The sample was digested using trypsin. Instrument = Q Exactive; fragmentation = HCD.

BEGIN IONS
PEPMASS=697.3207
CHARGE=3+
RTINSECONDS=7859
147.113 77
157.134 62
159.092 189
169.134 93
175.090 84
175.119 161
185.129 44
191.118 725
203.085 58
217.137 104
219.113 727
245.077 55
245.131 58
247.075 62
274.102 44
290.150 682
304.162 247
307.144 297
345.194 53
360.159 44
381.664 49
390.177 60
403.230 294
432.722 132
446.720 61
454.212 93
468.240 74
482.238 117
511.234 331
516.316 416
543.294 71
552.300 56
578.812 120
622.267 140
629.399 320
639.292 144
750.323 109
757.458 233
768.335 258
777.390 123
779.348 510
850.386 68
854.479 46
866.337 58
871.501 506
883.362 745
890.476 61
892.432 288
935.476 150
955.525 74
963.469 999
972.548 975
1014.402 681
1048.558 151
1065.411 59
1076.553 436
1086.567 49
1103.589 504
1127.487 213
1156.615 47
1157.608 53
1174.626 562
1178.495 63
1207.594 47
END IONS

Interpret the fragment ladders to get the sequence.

Precursor record: m/z 697.3207 | charge 3+ | neutral mass 2088.940 Da.

y series from the C-terminal end, starting value H2O + H+ (19.018):
y1 147.113: +128.095 = K
y2 307.144: +160.031 = C(+57.02)
y3 454.212: +147.068 = F
y4 511.234: +57.022 = G
y5 639.292: +128.058 = Q
y6 768.335: +129.043 = E
y7 883.362: +115.027 = D
y8 1014.402: +131.040 = M
y9 1127.487: +113.085 = L/I
From the last y ion up to MH+: 962.46 = a stretch that the mass alone does not identify

The b series goes from the N-terminus, and its starting value is a proton (1.007):
b(n) 779.348: +778.341 = a stretch that the mass alone does not identify
b(n) 892.432: +113.084 = L/I
b(n) 963.469: +71.037 = A
b(n) 1076.553: +113.084 = L/I
b(n) 1207.594: +131.041 = M

Result: (778.341 Da)LALMDEQGFC[Carbamidomethyl]K, incomplete where a mass is shown. I and L are not distinguished.

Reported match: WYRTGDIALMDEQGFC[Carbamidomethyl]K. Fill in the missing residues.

WYRTGD weighs 778.340, for the gap of 778.341.
Total: 2088.940 Da calculated, 2088.940 Da from the precursor.

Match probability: 99%
Ion assignments: y1 = 147.113, internal-IA-CO = 157.134, imm. W = 159.092, internal-IA = 185.129, internal-LM-CO = 217.137, internal-DE = 245.077, internal-LM = 245.131, internal-MD = 247.075, internal-TGD = 274.102, y2 = 307.144, internal-LMD = 360.159, b6-NH3^2 = 381.664, b6^2 = 390.177, b7^2 = 446.720, y3 = 454.212, b8^2 = 482.238, y4 = 511.234, y5-NH3 = 622.267, y5 = 639.292, y6-H2O = 750.323, y6 = 768.335, b6 = 779.348, y7-NH3 = 866.337, y7 = 883.362, b7 = 892.432, a8 = 935.476, b8 = 963.469, y8 = 1014.402, a9 = 1048.558, b9 = 1076.553, y9 = 1127.487, b10 = 1207.594
Looks chimeric with: AFAMTNQILVER [z=2] - y1 = 175.119, b2 = 219.113, b3 = 290.150, y2 = 304.162, y3 = 403.230, y4 = 516.316, y5 = 629.399, y6 = 757.458, y7 = 871.501, y8 = 972.548, y9 = 1103.589, y10 = 1174.626